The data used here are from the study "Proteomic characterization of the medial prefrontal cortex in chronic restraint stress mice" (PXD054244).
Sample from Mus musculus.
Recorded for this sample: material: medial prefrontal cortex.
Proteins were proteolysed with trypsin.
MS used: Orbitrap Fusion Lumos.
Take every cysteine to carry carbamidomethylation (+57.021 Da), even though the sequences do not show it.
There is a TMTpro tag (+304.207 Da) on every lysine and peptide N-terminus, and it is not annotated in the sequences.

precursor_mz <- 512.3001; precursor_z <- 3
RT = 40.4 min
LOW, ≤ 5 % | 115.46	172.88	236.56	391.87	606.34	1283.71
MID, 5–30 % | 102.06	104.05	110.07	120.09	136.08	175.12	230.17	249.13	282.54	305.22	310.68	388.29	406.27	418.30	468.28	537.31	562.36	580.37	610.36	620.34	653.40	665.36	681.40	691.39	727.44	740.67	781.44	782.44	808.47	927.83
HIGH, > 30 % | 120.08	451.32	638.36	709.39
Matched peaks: 451.32 (y_1 +K); 580.37 (y_2 +E); 727.44 (y_3 +F); 406.27 (b_1 +T); 537.31 (b_2 +M); 638.36 (b_3 +T); 709.39 (b_4 +A); 808.47 (b_5 +V); 562.36 (y_2-H2O); 620.34 (b_3-H2O); 610.36 (a_3); 681.40 (a_4); 102.06 (imm(E)); 104.05 (imm(M)); 120.08 (imm(F)); 305.22 (whole tag)
Best candidate: TMTAVFEK
Certainty: 0.99
Modifications: only the fixed ones
Molecular formula: C57[13C]14H117N11[15N]4O19S
Monoisotopic mass: 1533.8722 Da
Precursor error: +4.1 ppm
Bond coverage: 7 of 7
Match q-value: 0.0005
Protein: Protein phosphatase 1 regulatory subunit 21 (Ppp1r21, Q3TDD9)
Taxon: Mus musculus
Precursor neutral mass: 1533.878 Da
Order not shown by the fragments: none